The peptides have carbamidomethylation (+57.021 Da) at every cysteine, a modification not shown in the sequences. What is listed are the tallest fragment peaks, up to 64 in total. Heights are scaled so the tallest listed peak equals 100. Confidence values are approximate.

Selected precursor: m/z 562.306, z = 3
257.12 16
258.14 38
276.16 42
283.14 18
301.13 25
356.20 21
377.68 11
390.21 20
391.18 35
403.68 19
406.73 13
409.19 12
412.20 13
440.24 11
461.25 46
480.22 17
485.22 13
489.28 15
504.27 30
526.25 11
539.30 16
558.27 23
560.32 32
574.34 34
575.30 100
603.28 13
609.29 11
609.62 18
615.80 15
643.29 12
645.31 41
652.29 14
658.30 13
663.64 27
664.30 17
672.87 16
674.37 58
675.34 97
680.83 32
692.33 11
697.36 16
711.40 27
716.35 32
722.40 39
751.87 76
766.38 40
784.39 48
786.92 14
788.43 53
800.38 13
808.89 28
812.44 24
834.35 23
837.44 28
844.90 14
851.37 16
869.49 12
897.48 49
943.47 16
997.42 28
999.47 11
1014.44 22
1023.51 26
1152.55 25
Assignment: RGPIDTGSLLDANTVR - 90%
Elemental formula: C70H121N23O25
Explained intensity: 25%
Species: Myxococcus xanthus
Observed mass: 1683.896 Da
Residues whose order the peaks leave open: R1-D5, T6-G7, N13-R16
Fragment annotation: 675.34: y6, 788.43: y7, 897.48: b9, 784.39: b8, 766.38: b8-H2O, 258.14: internal GSL, 560.32: y5, 539.30: b5, 697.36: b7, 489.28: y4, 869.49: a9, 440.24: b9-H2O++
Likely co-fragmented peptide: ANAAAHEWYVAIDEK (3+), giving 257.12: b3, 276.16: y2, 391.18: y3, 504.27: y4, 575.30: y5, 674.37: y6, 837.44: y7, 1014.44: b9, 1023.51: y8

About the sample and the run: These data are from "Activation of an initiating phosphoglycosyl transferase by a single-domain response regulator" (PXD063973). Origin (species): Myxococcus xanthus DK 1622. Sample conditions: strain: DK1622 background; material: cells. Digestion: trypsin. Spectra were acquired by HCD fragmentation; the instrument was Orbitrap Exploris 480.